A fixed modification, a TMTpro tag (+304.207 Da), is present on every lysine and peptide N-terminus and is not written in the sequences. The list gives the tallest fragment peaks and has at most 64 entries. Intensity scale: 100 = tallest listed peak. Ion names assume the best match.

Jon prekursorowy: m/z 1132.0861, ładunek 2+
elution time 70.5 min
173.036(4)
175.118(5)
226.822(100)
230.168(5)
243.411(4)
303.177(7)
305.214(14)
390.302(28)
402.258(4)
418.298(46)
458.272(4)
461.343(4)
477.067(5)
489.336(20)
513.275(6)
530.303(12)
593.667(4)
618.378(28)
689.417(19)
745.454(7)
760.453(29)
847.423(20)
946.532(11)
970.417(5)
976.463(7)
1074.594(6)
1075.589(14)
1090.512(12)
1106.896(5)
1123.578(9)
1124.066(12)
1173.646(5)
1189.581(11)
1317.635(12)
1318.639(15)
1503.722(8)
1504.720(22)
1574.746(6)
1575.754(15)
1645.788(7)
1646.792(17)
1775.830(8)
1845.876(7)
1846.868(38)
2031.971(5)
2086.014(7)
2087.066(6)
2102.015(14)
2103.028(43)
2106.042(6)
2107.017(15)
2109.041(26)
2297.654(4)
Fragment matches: 175.118 y_1 | 303.177 y_3 | 530.303 y_5 | 847.423 y_8 | 976.463 y_9 | 1090.512 y_10 | 1189.581 y_11 | 1317.635 y_12 | 1503.722 y_13 | 1574.746 y_14 | 1645.788 y_15 | 1845.876 y_17 | 418.298 b_1 | 489.336 b_2 | 618.378 b_3 | 689.417 b_4 | 760.453 b_5 | 946.532 b_6 | 1074.594 b_7 | 1173.646 b_8 | 513.275 y_5-NH3 | 390.302 a_1 | 461.343 a_2 | 1123.578 precursor-NH3^2+ | 305.214 tag ion | 1318.639 y_12 isotope
Proposed sequence: IAEAAWQVNESTENIGAR 99%
Modified residues: only the fixed ones | Molecular formula: C91[13C]7H156N26[15N]2O33 | Mass error: +0.5 ppm | Share of listed intensity explained: 47% | Measured neutral mass: 2262.158 Da

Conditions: Proteolysis was carried out with trypsin. Mass spectrometer: Orbitrap Fusion Lumos.